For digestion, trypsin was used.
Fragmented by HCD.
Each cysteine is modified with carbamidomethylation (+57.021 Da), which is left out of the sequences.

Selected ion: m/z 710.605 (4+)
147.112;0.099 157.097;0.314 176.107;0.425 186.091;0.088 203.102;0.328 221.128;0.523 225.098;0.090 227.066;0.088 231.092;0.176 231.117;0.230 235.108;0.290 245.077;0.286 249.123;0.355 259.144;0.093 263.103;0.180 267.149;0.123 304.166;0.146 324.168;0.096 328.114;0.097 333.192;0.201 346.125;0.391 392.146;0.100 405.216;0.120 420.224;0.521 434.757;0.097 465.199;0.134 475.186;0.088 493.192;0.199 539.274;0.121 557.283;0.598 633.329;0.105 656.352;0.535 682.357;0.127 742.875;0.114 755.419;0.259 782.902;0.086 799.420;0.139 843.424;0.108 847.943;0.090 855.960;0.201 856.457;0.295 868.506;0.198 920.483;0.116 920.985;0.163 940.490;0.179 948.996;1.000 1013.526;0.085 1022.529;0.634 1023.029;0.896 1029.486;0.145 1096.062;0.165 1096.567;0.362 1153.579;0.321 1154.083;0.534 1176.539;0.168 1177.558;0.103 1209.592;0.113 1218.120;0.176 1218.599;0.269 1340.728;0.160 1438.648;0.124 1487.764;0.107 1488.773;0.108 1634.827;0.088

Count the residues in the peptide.
Residues: 24.

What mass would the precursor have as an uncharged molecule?
2838.391 Da, which is the difference m/z − 1.00728 multiplied by 4.

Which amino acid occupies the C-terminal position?
Lysine, i.e. K.

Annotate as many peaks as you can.
147.112 = y_1, 333.192 = y_2, 420.224 = y_3, 557.283 = y_4, 656.352 = y_5, 755.419 = y_6, 868.506 = y_7, 434.757 = y_7^2, 742.875 = y_12^2, 799.420 = y_13^2, 855.960 = y_14^2, 920.483 = y_15^2, 948.996 = y_16^2, 1022.529 = y_17^2, 1096.062 = y_18^2, 1153.579 = y_19^2, 157.097 = b_2, 304.166 = b_3, 405.216 = b_4, 539.274 = y_4-H2O, 940.490 = y_16-NH3^2, 1013.526 = y_17-H2O^2, 1209.592 = y_20-NH3^2, 221.128 = internal-FT-CO, 225.098 = internal-HS, 227.066 = internal-ED-H2O, 235.108 = internal-DF-CO, 245.077 = internal-ED, 249.123 = internal-FT, 263.103 = internal-DF, 324.168 = internal-VHS, 328.114 = internal-TED-H2O, 346.125 = internal-TED, 392.146 = internal-EDF, 493.192 = internal-FTED, 856.457 = y_14^2 13C, 920.985 = y_15^2 13C, 1023.029 = y_17^2 13C, 1096.567 = y_18^2 13C, 1154.083 = y_19^2 13C

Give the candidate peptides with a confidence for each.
{"GVFTEDFFGELLRDETDLVVHSWK": "very high"}

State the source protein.
Hydroxymethylbilane synthase (B9G79_02245, A0A1Z3N4S7, Bdellovibrio bacteriovorus), residues 57 to 80.